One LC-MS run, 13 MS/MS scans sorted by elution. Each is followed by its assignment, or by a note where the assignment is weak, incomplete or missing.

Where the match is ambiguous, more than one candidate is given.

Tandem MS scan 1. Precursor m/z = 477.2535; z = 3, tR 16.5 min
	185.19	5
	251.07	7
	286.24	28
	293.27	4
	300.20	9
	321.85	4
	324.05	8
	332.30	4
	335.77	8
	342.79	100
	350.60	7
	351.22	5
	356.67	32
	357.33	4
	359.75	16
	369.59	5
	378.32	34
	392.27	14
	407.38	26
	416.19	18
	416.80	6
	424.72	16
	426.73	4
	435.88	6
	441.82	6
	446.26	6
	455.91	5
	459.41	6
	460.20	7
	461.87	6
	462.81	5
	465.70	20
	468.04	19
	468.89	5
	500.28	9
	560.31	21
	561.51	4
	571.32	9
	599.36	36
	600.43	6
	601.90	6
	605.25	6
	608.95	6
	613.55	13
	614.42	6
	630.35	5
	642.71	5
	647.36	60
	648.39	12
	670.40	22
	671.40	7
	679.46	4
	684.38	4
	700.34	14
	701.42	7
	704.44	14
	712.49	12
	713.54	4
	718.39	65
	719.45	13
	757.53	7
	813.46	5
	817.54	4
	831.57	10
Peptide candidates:
#1 M[Oxidation]KE[Dehydrated]IVIASNNQGK (prob. 0.85)
Modified residues: oxidation on M1 and dehydration on E3
Bond coverage: 7 of 12
Observed mass: 1428.739 Da
Identified fragments: 718.39: y(7), 647.36: y(6), 599.36: b(5), 356.67: b(6)++, 407.38: y(8)-H2O++, 560.31: y(5), 465.70: y(9)++, 416.19: y(8)++, 359.75: y(7)++, 392.27: b(7)++, 700.34: y(7)-H2O, 719.45: y(7) M+1, 712.49: b(6), 648.39: y(6) M+1, 831.57: y(8), 571.32: a(5), 300.20: b(5)++, 500.28: b(4), 701.42: y(7)-H2O M+1, 600.43: b(5) M+1, 446.26: y(4), 435.88: b(8)++, 713.54: b(6) M+1, 332.30: y(3), 561.51: y(5) M+1

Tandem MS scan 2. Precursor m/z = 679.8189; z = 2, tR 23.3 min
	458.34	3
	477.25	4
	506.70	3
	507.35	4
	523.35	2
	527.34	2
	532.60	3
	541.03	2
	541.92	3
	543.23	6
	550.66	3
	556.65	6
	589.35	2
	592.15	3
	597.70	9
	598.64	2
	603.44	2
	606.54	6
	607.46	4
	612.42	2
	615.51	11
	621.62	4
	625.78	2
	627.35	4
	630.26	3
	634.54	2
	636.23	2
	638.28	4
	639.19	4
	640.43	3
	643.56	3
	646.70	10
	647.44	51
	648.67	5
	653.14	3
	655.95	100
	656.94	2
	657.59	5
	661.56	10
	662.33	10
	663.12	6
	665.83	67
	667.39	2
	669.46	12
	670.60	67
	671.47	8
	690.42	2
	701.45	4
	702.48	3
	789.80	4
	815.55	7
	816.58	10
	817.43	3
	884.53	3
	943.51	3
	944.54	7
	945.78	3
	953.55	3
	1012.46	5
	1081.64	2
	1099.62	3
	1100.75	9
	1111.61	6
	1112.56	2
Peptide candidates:
#1 M[Oxidation]FE[Dehydrated]HFGHQVTK (prob. 0.85)
Modified residues: oxidation on M1 and dehydration on E3
Bond coverage: 7 of 10
Observed mass: 1357.623 Da
Identified fragments: 670.60: precursor-H2O++, 669.46: y(6), 816.58: y(7), 662.33: a(5), 543.23: b(4), 1111.61: b(9), 1012.46: b(8), 953.55: y(8), 817.43: y(7) M+1, 884.53: b(7), 458.34: y(4)-NH3, 690.42: b(5), 1112.56: b(9) M+1, 612.42: y(5)

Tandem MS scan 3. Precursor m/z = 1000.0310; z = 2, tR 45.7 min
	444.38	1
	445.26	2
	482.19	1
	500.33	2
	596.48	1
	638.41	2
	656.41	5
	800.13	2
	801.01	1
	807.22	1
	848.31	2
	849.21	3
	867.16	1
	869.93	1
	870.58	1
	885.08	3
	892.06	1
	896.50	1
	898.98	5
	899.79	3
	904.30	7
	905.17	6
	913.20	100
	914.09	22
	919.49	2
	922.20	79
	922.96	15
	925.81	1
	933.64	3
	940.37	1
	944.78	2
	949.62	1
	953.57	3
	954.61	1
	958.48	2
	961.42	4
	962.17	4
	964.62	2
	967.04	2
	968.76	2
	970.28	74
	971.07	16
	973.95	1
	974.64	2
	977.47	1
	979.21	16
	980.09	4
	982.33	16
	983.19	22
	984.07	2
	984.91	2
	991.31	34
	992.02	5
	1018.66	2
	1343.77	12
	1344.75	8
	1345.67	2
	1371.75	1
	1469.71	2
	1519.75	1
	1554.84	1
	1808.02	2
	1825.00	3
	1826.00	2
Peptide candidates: no reliable match
Observed mass: 1998.047 Da

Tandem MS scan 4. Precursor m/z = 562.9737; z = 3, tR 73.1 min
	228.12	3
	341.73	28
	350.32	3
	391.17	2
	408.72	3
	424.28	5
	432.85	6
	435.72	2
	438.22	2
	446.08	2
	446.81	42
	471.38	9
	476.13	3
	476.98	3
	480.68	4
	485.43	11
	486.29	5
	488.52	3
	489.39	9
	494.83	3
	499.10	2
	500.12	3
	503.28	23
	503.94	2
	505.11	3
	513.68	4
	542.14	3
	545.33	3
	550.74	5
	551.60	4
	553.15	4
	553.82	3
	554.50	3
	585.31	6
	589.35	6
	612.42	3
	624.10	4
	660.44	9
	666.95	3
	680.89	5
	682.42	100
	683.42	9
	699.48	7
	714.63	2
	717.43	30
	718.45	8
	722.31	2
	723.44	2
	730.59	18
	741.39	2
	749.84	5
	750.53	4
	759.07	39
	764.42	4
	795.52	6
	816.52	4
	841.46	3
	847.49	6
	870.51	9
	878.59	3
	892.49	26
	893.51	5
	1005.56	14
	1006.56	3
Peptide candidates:
#1 [Carbamidomethyl]-LGVNHWQIPVNQPK (prob. 0.80)
Observed mass: 1685.899 Da
Identified fragments: 682.42: y(6), 446.81: b(7)++, 759.07: y(13)++, 341.73: y(6)++, 892.49: b(7), 503.28: b(8)++, 730.59: y(12)++, 1005.56: b(8), 683.42: y(6) M+1, 795.52: y(7), 585.31: y(5), 893.51: b(7) M+1, 680.89: y(11)++, 424.28: b(4)-NH3, 764.42: b(6), 1006.56: b(8) M+1, 228.12: b(2)

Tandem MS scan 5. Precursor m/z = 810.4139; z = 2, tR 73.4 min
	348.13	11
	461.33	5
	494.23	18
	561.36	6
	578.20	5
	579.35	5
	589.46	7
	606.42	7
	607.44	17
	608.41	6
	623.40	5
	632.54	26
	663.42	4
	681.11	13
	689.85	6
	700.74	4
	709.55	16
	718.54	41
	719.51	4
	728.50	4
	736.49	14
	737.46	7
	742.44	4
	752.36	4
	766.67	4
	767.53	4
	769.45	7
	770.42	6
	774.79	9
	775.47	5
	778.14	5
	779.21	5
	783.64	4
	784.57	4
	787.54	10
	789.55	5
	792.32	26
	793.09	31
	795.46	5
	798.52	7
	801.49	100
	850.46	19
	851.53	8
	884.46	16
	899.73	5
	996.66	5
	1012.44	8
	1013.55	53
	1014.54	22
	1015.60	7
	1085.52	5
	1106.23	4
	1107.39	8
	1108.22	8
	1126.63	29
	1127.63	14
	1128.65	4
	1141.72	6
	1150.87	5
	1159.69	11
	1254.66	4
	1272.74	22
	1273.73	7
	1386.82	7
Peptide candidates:
#1 ALGN[Deamidated]HIYNQFINSK (prob. 0.95)
Modified residues: deamidation on N4
Bond coverage: 12 of 13
Observed mass: 1618.813 Da
Identified fragments: 801.49: precursor-H2O++, 1013.55: y(8), 718.54: y(12)++, 1126.63: y(9), 632.54: y(10)++, 1272.74: b(11), 1014.54: y(8) M+1, 850.46: y(7), 494.23: b(5), 607.44: b(6), 709.55: y(12)-H2O++, 884.46: b(8), 1127.63: y(9) M+1, 736.49: y(6), 681.11: y(11)-H2O++, 348.13: y(3), 1159.69: b(10), 774.79: y(13)++, 1012.44: b(9), 851.53: y(7) M+1, 1273.73: b(11) M+1, 589.46: b(6)-H2O, 737.46: y(6) M+1, 1386.82: b(12), 689.85: y(11)++, 1141.72: b(10)-H2O, 996.66: y(8)-NH3, 461.33: y(4), 1254.66: b(11)-H2O, 752.36: b(7)-H2O, 742.44: a(7)

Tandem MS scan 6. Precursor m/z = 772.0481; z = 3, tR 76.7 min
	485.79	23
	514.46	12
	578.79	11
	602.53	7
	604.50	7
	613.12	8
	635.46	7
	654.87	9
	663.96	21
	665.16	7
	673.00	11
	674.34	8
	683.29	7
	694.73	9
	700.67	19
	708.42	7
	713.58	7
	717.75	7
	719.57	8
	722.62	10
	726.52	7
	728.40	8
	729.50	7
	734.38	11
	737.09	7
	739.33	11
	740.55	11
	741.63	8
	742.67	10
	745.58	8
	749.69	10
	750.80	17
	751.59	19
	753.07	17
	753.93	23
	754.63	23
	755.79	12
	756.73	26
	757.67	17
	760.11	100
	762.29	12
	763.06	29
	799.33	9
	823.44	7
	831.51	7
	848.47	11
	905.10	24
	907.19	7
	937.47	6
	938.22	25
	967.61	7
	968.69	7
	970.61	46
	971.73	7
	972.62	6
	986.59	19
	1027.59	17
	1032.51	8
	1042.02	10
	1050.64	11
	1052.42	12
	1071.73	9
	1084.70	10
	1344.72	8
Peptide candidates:
#1 DVQYLNAH[Carbamidomethyl]GTSTPVGDLNEVK (prob. 0.70)
Observed mass: 2313.122 Da
Identified fragments: 970.61: y(9) or b(18)++, 485.79: y(9)++, 663.96: b(12)-H2O++, 986.59: y(18)++, 1050.64: y(19)++, 673.00: b(12)++, 578.79: b(10)++, 1084.70: b(20)++, 1071.73: y(10), 799.33: b(15)++, 1344.72: b(12)

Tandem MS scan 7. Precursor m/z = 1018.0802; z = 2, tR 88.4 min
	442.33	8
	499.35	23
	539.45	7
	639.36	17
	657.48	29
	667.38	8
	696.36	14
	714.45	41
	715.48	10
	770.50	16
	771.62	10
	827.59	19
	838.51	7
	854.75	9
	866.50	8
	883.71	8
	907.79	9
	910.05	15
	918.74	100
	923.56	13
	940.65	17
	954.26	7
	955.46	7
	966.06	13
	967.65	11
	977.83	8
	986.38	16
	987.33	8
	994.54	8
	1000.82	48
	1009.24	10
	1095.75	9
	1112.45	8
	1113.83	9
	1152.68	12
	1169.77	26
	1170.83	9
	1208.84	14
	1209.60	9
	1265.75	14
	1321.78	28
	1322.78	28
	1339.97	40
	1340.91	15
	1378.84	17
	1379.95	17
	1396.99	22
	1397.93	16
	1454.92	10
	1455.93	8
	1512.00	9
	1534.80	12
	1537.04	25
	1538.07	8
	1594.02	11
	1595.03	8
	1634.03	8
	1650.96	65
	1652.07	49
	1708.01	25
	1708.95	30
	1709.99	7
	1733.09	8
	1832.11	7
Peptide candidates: unidentified
Observed mass: 2034.146 Da

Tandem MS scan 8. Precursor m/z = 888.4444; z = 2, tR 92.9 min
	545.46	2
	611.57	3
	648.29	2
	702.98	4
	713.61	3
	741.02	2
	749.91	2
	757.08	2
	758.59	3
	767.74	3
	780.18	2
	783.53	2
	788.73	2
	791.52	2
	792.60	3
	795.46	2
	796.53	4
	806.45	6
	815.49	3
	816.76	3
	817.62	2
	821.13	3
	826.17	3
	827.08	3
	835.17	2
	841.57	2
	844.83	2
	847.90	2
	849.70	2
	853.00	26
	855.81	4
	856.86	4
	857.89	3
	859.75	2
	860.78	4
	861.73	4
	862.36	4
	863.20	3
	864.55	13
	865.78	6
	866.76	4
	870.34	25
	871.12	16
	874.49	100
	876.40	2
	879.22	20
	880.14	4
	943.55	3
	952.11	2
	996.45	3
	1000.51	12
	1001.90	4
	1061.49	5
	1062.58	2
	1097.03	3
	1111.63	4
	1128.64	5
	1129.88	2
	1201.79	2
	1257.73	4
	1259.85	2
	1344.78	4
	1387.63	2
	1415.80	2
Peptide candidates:
#1 M[Oxidation]LE[Dehydrated]FEQGFNHLATLK (prob. 0.85)
Modified residues: oxidation on M1 and dehydration on E3
Bond coverage: 8 of 14
Observed mass: 1774.874 Da
Identified fragments: 879.22: precursor-H2O++, 1000.51: y(9), 1128.64: y(10), 796.53: y(7), 1111.63: y(10)-NH3, 1344.78: b(11), 1257.73: y(11), 943.55: y(8), 545.46: y(5), 1415.80: b(12), 648.29: b(5)

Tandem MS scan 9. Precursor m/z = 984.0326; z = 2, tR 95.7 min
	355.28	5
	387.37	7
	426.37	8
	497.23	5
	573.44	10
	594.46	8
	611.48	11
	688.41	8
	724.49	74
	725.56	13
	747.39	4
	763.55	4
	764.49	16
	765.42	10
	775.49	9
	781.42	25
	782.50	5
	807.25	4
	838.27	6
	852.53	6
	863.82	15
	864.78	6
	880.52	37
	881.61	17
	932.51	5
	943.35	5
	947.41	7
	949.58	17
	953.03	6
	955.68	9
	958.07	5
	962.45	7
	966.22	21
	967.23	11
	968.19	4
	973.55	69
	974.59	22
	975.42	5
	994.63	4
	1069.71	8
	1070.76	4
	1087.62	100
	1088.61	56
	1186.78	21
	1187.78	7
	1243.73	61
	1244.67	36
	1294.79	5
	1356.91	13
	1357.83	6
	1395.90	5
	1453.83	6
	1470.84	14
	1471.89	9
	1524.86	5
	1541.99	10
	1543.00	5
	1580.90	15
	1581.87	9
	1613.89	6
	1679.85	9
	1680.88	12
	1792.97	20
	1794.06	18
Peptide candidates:
#1 [Carbamidomethyl]-AIIAANLGVNPTSDGEVIR (prob. 0.70)
Observed mass: 1966.051 Da
Identified fragments: 1087.62: y(10), 724.49: b(7), 973.55: y(9), 1243.73: y(12), 1088.61: y(10) M+1, 880.52: b(9), 1244.67: y(12) M+1, 781.42: b(8), 974.59: y(9) M+1, 1186.78: y(11), 1792.97: b(18), 1794.06: b(18) M+1, 881.61: b(9) M+1, 764.49: b(8)-NH3, 863.82: y(17)++, 1580.90: b(16), 1470.84: y(14), 1356.91: y(13), 725.56: b(7) M+1, 611.48: b(6), 573.44: y(5), 1541.99: y(15), 765.42: b(8)-NH3 M+1, 1581.87: b(16) M+1, 1471.89: y(14) M+1, 1679.85: b(17), 775.49: y(7), 426.37: b(4), 688.41: y(6), 594.46: b(6)-NH3, 1187.78: y(11) M+1, 387.37: y(3), 852.53: a(9), 1357.83: y(13) M+1, 1453.83: y(14)-NH3, 355.28: b(3), 782.50: b(8) M+1, 1524.86: y(15)-NH3, 497.23: b(5), 1543.00: y(15) M+1, 807.25: y(16)++, 994.63: b(10), 763.55: b(8)-H2O

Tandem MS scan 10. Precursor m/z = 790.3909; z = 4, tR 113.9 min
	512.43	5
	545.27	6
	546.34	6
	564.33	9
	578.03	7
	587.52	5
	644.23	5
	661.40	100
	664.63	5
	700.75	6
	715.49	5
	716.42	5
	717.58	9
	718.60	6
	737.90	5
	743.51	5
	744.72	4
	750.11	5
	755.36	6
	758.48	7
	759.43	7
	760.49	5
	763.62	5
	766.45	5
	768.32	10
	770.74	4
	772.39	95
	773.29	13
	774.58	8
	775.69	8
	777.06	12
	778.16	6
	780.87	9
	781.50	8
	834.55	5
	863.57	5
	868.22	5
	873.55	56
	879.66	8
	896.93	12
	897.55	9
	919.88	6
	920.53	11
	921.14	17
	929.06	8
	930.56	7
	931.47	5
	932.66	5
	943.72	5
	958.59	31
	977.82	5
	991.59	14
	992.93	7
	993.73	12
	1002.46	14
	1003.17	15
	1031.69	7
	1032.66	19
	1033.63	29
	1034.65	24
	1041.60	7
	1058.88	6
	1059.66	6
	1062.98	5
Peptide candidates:
#1 QIKVEEGQEIFVEKLDVNEGDTFTFDK with an M+1 precursor (prob. 0.25)
#2 QIKVEEGQ[Deamidated]EIFVEKLDVNEGDTFTFDK (prob. 0.15)
#3 QIKVEEGQEIFVEKLDVN[Deamidated]EGDTFTFDK (prob. 0.15)
#4 Q[Deamidated]IKVEEGQEIFVEKLDVNEGDTFTFDK (prob. 0.10)
Observed mass: 3157.534 Da (M+1 peak)
Identified fragments under the best match: 873.55: y(7), 1002.46: y(17)++, 758.48: y(6)

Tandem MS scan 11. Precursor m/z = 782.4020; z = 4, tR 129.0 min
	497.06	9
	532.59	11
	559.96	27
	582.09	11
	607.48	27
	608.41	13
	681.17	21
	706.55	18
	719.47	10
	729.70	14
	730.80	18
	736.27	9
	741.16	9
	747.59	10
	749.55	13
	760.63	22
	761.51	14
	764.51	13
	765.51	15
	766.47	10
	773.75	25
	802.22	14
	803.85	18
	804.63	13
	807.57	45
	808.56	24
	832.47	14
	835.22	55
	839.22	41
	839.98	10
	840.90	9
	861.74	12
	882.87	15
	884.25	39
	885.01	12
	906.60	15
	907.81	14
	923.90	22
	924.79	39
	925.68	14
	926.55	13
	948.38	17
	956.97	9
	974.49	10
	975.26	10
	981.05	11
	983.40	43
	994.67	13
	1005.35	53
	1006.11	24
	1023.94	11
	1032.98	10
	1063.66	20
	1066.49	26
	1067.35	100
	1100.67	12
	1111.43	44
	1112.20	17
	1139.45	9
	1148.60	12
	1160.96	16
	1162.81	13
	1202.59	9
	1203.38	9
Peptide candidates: no reliable match
Observed mass: 3125.579 Da

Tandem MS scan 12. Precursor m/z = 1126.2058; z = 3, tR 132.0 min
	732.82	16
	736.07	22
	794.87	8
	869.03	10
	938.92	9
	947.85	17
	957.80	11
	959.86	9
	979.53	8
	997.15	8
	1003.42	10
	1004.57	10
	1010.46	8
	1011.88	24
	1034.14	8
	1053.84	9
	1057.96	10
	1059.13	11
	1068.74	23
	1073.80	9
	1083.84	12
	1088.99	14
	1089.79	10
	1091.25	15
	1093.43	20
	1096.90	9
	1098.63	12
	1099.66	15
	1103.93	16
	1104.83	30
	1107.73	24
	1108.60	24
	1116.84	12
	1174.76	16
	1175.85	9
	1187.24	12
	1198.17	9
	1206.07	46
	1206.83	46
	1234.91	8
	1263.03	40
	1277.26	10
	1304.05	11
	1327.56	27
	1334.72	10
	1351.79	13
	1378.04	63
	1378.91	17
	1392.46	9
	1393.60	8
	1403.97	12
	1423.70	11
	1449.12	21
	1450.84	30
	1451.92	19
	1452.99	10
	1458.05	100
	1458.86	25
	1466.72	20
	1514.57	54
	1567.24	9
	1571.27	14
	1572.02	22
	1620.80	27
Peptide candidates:
#1 M[Oxidation]SNLC[Carbamidomethyl]TEIFQLQETSIINDYGIEDEIKR with an M+1 precursor (prob. 0.35)
#2 M[Oxidation]SNLC[Carbamidomethyl]TEIFQ[Deamidated]LQETSIINDYGIEDEIKR (prob. 0.35)
#3 M[Oxidation]SN[Deamidated]LC[Carbamidomethyl]TEIFQLQETSIINDYGIEDEIKR (prob. 0.10)
#4 M[Oxidation]SNLC[Carbamidomethyl]TEIFQLQ[Deamidated]ETSIINDYGIEDEIKR (prob. 0.05)
The extra dalton could be deamidation or an isotope peak.
Observed mass: 3375.596 Da (M+1 peak)
Identified fragments under the best match: 1458.05: y(24)++, 1378.04: y(23)++, 1514.57: y(25)++, 1206.07: y(20)++, 1263.03: y(21)++, 1327.56: y(22)++, 1011.88: y(17)++, 1068.74: y(18)++, 1571.27: y(26)++, 1351.79: y(11)

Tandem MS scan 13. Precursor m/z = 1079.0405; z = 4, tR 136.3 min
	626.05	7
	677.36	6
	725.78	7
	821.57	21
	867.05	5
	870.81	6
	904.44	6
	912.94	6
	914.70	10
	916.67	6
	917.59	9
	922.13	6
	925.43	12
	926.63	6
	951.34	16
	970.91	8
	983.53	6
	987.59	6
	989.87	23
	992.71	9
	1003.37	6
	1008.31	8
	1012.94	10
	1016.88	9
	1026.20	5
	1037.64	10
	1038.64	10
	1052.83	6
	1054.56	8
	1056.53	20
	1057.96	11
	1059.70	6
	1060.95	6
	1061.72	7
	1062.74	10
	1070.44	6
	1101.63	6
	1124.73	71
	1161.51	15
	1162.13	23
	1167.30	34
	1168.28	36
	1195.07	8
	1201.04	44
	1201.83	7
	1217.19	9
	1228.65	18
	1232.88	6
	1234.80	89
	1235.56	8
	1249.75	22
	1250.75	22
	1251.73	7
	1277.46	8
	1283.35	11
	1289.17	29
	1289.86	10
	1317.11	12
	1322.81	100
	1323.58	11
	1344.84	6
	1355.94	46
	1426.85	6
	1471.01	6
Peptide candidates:
#1 TFVTYTTQFGSLDNQFKPLGQDQFVTVPDGVAHFLEHK with an M+1 precursor (prob. 0.70)
#2 TFVTYTTQFGSLDNQFKPLGQDQ[Deamidated]FVTVPDGVAHFLEHK (prob. 0.05)
#3 TFVTYTTQFGSLDNQFKPIGQDQ[Deamidated]FVTVPDGVAHFLEHK (prob. 0.05)
Observed mass: 4312.133 Da (M+1 peak)
Identified fragments under the best match: 1322.81: y(35)+++, 1124.73: y(30)+++, 1201.04: y(32)+++, 1167.30: y(31)+++ or y(21)++, 989.87: y(26)+++ or b(17)++, 1249.75: y(11), 821.57: y(22)+++, 1056.53: y(28)+++, 951.34: y(25)+++, 925.43: b(8)-NH3, 1038.64: b(18)++, 1037.64: y(9), 1062.74: y(19)++

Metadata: Sample: Staphylococcus aureus subsp. aureus str. Newman. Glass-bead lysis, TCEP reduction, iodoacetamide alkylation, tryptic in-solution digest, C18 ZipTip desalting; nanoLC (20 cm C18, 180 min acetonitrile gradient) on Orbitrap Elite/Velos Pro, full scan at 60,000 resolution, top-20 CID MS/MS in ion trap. Conditions of this sample: strain: Newman; material: cells; medium: chemically defined medium without methionine; treatment: methionine addition after methionine deprivation; dose: 10 mM methionine; time: 60 min after methionine addition; method: Orbitrap Elite, label-free. Digestion: trypsin. These are CID spectra. Low-resolution MS/MS; allow 0.5 m/z on fragment masses.